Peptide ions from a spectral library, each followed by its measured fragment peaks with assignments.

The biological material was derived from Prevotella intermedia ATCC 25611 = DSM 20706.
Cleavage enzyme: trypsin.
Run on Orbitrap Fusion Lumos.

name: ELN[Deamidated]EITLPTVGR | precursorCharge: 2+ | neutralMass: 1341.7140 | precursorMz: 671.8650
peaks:
102.055 | 5 a1
104.053 | 9
129.102 | 4
136.076 | 4
159.092 | 20
173.129 | 4
175.119 | 5 y1
183.149 | 4 LP-CO internal
197.128 | 15
199.072 | 7
201.069 | 4
204.113 | 8
209.128 | 5
211.144 | 4 LP internal
215.139 | 57 a2
217.082 | 25 N[Deamidated]E-CO internal
225.124 | 12 b2-H2O
229.064 | 5
232.141 | 8 y2
234.145 | 7
242.150 | 4
243.134 | 11 b2
245.077 | 32 N[Deamidated]E internal
246.091 | 26
273.134 | 4
298.119 | 9
301.130 | 4
308.198 | 4
312.156 | 6
315.146 | 13
339.203 | 15
340.151 | 7 b3-H2O
358.161 | 11 b3
415.144 | 7
423.188 | 4
432.171 | 15
441.198 | 16
446.298 | 5
449.197 | 5
451.183 | 6
452.288 | 14
459.209 | 7 a4
469.193 | 24 b4-H2O
487.205 | 5 b4
512.283 | 6 y5-NH3
529.310 | 100 y5
536.272 | 7
551.356 | 11
554.282 | 6
574.357 | 6
642.394 | 33 y6
665.316 | 6
683.326 | 7 b6-H2O
743.442 | 97 y7
766.424 | 6
784.493 | 78
856.526 | 72 y8
894.540 | 4
895.528 | 14
912.552 | 8
929.489 | 6
985.569 | 9 y9
1098.631 | 8
1100.595 | 51 y10
Probability: 0.99

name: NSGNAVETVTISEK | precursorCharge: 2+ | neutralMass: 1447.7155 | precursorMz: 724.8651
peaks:
129.066 | 3
129.102 | 4 y1-H2O
147.113 | 7 y1
157.061 | 9
172.072 | 5 GN internal
174.087 | 23 a2
184.072 | 6 b2-H2O
185.056 | 3 b2-NH3
186.087 | 3 NA internal
202.082 | 38 b2
241.093 | 5 b3-H2O
242.077 | 4 b3-NH3
243.109 | 9 GNA internal
258.145 | 4 y2-H2O
259.104 | 15 b3
269.088 | 5
276.156 | 5 y2
297.156 | 5
312.131 | 3
312.156 | 3
328.125 | 6
330.141 | 9 SGNA internal
340.125 | 5
345.152 | 4 a4
355.136 | 5 b4-H2O
356.121 | 11 b4-NH3
363.188 | 41 y3
373.147 | 13 b4
382.136 | 8
384.188 | 8
399.163 | 8
409.147 | 3
410.131 | 9
413.203 | 7
426.174 | 5 b5-H2O
427.158 | 21 b5-NH3
431.214 | 4 ETVT internal
444.184 | 27 b5
476.272 | 13 y4
481.205 | 11
498.231 | 8
508.215 | 3
509.201 | 4
512.273 | 3
526.227 | 7 b6-NH3
526.287 | 4
543.252 | 5 b6
577.320 | 34 y5
625.356 | 3
655.269 | 3 b7-NH3
676.388 | 13 y6
716.354 | 3 precursor-NH3^2
777.435 | 39 y7
888.467 | 15 y8-H2O
906.478 | 100 y8
916.464 | 3
987.536 | 4 y9-H2O
1005.546 | 62 y9
1015.529 | 5
1076.583 | 31 y10
1190.625 | 12 y11
1230.623 | 5 y12-NH3
1247.646 | 22 y12
1344.661 | 4
Probability: 0.99

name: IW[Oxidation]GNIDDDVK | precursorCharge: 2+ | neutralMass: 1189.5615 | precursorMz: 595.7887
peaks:
86.096 | 48 L/I immonium
110.071 | 5
120.080 | 5
129.102 | 22 y1-H2O
130.065 | 7
130.086 | 10 y1-NH3
136.076 | 7
141.102 | 4
147.113 | 23 y1
157.076 | 4
157.133 | 3
169.097 | 3
172.071 | 3 GN internal
175.087 | 15
175.119 | 4
183.113 | 3
185.071 | 4
187.108 | 3
200.140 | 4
201.123 | 5 ID-CO internal
218.150 | 4
225.066 | 3
229.119 | 4 ID internal
240.135 | 3
242.092 | 3
244.165 | 3
246.181 | 37 y2
257.161 | 3
260.103 | 6 W[Oxidation]G internal
281.128 | 6
288.171 | 13 a2
298.155 | 7 b2-H2O
299.139 | 23
316.166 | 12 b2
346.089 | 5 DDD internal
356.135 | 5
361.209 | 8 y3
373.187 | 5 b3
374.146 | 3 W[Oxidation]GN internal
459.172 | 6 IDDD internal
469.219 | 3 b4-H2O
476.235 | 11 y4
482.165 | 4
530.242 | 29 y9-H2O^2
539.246 | 7 y9^2
573.326 | 4
578.270 | 6
584.245 | 3
586.239 | 3
591.263 | 16 y5
618.312 | 5
630.236 | 7
702.378 | 5
704.346 | 6 y6
717.378 | 8
814.300 | 9
818.389 | 13 y7
849.460 | 4
858.384 | 5 y8-NH3
875.411 | 100 y8
891.424 | 8
964.489 | 4
1059.475 | 29 y9-H2O
1077.484 | 13 y9
Probability: 0.90